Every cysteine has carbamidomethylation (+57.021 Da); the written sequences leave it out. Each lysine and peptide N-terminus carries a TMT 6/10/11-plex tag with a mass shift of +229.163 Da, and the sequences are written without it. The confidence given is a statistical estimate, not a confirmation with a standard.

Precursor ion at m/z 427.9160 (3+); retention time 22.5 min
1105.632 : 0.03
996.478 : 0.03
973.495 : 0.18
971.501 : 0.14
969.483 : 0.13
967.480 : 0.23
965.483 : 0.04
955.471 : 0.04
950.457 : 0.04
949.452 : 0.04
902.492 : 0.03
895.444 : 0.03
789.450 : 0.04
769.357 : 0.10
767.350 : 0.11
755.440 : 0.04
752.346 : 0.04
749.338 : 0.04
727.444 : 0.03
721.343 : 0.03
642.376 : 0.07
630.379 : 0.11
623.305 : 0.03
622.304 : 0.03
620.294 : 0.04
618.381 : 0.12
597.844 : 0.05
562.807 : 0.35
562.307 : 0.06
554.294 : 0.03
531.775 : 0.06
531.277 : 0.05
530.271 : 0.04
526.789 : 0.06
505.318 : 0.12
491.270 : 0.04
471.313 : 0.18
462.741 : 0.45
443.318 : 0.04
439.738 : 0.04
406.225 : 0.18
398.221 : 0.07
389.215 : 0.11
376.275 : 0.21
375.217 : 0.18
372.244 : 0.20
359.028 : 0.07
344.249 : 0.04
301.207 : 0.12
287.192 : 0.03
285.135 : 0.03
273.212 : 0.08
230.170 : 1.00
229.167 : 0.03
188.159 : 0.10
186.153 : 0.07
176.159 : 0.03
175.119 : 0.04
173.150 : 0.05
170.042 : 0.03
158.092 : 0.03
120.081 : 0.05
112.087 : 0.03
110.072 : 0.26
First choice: AAVFHEK and a sodium ion in place of a proton (+21.982 Da), position not fixed by the fragments 90%
Observed mass: 1280.726 Da
What each peak is: 110.072 (imm. H); 120.081 (imm. F); 230.170 (whole tag); 273.212 (a1); 301.207 (b1); 344.249 (a2); 372.244 (b2); 376.275 (y1); 443.318 (a3); 471.313 (b3); 491.270 (y6^2); 618.381 (b4); 727.444 (a5); 755.440 (b5)

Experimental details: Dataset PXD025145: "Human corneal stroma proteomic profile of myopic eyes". Sample origin: Homo sapiens. Cross-sectional case-control study comparing the corneal stroma proteome of eyes with low versus high myopia, using lenticules removed during small incision lenticule extraction surgery. Nine eyes per group were pooled into three mixtures per group, labelled with TMT and analysed together in one multiplex split into fractions; key proteins were validated by PRM. Sample conditions: run type: fraction series; material: corneal stroma tissue (surgical lenticule); clinical group: myopia; tmt channels: low myopia (3 pools) and high myopia (3 pools); fraction: fraction 8. The peptides come from proteins digested with trypsin. Mass spectrometer: Q Exactive. Fragmentation method: HCD.